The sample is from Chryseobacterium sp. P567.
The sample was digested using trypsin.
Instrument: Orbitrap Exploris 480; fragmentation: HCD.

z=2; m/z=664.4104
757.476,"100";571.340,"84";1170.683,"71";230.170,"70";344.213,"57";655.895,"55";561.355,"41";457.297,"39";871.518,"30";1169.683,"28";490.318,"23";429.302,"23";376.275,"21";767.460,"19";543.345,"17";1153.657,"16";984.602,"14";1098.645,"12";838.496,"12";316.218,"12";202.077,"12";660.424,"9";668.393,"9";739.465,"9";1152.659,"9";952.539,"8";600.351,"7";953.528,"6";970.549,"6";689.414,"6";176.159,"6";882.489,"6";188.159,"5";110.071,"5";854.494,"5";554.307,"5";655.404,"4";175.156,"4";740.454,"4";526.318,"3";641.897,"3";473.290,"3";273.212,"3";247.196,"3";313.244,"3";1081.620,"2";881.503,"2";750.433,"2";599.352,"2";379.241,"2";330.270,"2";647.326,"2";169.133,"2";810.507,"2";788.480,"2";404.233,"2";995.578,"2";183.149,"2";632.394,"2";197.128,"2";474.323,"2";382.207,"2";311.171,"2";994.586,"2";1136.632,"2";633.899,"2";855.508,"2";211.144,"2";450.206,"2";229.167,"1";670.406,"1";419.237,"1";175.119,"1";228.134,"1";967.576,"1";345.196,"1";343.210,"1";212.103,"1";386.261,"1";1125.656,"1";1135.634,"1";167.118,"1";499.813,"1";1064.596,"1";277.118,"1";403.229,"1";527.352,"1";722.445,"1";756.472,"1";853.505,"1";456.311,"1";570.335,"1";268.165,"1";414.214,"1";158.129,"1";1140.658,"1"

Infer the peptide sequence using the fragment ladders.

The precursor at m/z 664.4104 with charge 2+ has a neutral mass of 1326.806 Da.

The y series goes from the C-terminus, and its starting value is water plus a proton (19.018):
y1 376.275: +357.257 = K(+229.16)
y2 490.318: +114.043 = N
y3 561.355: +71.037 = A
y4 660.424: +99.069 = V
y5 757.476: +97.052 = P
y6 871.518: +114.042 = N
y7 984.602: +113.084 = L/I
What remains between the final y ion and the whole peptide (MH+)? 343.21 = N with the terminal +229.16

Stepping through the b ions from the N-terminus, beginning from a proton (1.007):
b1 344.213: +343.206 = N with the terminal +229.16
b2 457.297: +113.084 = L/I
b3 571.340: +114.043 = N
b4 668.393: +97.053 = P
b5 767.460: +99.067 = V
b6 838.496: +71.036 = A
b7 952.539: +114.043 = N
End of the b ladder to MH+ - H2O: 357.26 = K(+229.16)

[TMT6plex]-NLNPVANK[TMT6plex] matches; calculated mass 1326.803 Da. Telling L from I takes more than these masses.

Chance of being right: 99%
Fragment matches: y5+ (757.476), b3+ (571.340), whole tag (230.170), b1+ (344.213), prec-NH3++ (655.895), y3+ (561.355), b2+ (457.297), y6+ (871.518), y2+ (490.318), a2+ (429.302), y1+ (376.275), b5+ (767.460), a3+ (543.345), y7+ (984.602), b6+ (838.496), a1+ (316.218), y4+ (660.424), b4+ (668.393), a5+ (739.465), b7+ (952.539), y6-NH3+ (854.494), prec-H2O++ (655.404), y5-NH3+ (740.454), y2-NH3+ (473.290), b5-NH3+ (750.433), y5++ (379.241), int. PV-CO (169.133), a6+ (810.507), int. PV (197.128), int. NPVA (382.207), int. NPV (311.171), int. LN (228.134), y7-NH3+ (967.576), int. NP (212.103), int. PVA (268.165)